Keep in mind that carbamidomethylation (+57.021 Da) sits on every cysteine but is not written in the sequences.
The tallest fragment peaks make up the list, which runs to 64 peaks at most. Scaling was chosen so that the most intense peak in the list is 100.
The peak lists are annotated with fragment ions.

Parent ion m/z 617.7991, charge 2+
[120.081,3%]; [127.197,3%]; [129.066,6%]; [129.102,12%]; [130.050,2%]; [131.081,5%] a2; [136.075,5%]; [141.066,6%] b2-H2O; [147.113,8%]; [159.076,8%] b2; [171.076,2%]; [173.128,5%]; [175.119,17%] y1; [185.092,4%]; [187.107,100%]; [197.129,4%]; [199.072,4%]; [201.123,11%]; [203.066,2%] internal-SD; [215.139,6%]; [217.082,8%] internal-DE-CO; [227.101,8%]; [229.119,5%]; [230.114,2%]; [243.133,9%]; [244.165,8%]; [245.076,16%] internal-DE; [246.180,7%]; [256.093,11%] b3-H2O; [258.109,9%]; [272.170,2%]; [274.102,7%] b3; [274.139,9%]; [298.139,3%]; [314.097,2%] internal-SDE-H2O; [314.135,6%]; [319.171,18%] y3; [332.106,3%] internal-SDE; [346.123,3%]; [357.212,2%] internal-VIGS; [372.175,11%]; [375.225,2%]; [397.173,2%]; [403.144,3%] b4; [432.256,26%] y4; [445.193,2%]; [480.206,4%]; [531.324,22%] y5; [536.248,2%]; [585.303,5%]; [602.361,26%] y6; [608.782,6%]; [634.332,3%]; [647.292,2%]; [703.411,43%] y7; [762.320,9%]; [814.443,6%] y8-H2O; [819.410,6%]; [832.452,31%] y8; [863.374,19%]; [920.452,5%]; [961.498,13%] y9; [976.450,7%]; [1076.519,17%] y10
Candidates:
1) ASDEETAVIGSR, 0.99
Calculated monoisotopic mass: 1233.5837 Da
Error: -0.1 ppm
Share of listed intensity explained: 47%
Neutral mass: 1233.584 Da
Order not shown by the fragments: A1-S2, G10-S11
Probable co-eluting peptide: AGELTDDEVER (2+), giving b2 129.066, b3 258.109, y6 762.320, y7 863.374, y8 976.450

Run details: Proteolysis was carried out with trypsin. The fragmentation method was HCD.